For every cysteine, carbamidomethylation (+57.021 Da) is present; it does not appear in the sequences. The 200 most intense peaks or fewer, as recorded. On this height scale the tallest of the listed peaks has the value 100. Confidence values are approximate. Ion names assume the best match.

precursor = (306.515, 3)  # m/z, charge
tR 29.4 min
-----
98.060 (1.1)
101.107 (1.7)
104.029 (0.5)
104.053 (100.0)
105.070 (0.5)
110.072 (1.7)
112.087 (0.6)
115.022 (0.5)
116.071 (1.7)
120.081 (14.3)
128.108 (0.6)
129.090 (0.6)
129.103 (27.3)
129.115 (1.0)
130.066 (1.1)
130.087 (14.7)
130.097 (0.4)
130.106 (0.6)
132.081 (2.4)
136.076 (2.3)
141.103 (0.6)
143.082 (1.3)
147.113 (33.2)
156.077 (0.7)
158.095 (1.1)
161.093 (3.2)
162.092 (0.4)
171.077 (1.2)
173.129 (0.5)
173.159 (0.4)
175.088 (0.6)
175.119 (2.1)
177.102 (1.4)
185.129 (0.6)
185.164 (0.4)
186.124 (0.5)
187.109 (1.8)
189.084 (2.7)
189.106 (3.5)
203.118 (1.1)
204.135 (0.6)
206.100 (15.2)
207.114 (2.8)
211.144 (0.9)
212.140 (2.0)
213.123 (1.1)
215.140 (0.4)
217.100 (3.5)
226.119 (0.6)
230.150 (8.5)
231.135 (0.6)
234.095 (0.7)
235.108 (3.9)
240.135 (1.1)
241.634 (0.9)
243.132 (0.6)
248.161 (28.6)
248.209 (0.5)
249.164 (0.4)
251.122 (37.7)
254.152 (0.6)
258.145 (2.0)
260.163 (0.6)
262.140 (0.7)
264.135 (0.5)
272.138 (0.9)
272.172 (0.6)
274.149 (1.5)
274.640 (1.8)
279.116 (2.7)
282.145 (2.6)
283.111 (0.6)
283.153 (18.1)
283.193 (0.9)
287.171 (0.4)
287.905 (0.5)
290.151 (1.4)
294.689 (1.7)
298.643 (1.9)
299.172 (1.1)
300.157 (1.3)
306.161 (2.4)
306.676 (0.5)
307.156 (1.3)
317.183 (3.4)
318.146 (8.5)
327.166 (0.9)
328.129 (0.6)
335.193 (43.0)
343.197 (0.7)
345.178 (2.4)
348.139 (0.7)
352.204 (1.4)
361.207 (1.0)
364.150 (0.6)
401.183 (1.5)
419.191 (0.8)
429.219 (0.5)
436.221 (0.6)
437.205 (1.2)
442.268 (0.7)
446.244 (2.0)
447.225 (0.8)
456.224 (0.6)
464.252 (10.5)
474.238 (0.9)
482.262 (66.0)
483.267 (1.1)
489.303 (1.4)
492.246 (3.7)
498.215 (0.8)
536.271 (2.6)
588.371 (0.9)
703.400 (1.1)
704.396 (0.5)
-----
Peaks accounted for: 101.107 immonium K | 129.103 y1-H2O | 130.087 y1-NH3 | 147.113 y1 | 215.140 b2 | 262.140 y2 | 294.689 y5++ | 343.197 y3-H2O | 352.204 y6++ | 361.207 y3 | 489.303 y4 | 588.371 y5 | 703.400 y6
Candidates:
#1 ITDVKVDK, probable
Chemical formula: C40H72N10O14
Calculated monoisotopic mass: 916.5229 Da
Intensity explained: 16%
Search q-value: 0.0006
Observed mass: 916.523 Da
Residues the ladder does not order: I1-T2

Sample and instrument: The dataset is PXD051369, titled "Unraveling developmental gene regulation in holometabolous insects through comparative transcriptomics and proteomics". The origin of the sample is Bombyx mori. Sample conditions: material: whole animal; time: pupa, day 3 post-pupation; stage: pupa. Digestion was done with trypsin. MS/MS on Orbitrap Exploris 480, fragmentation by HCD.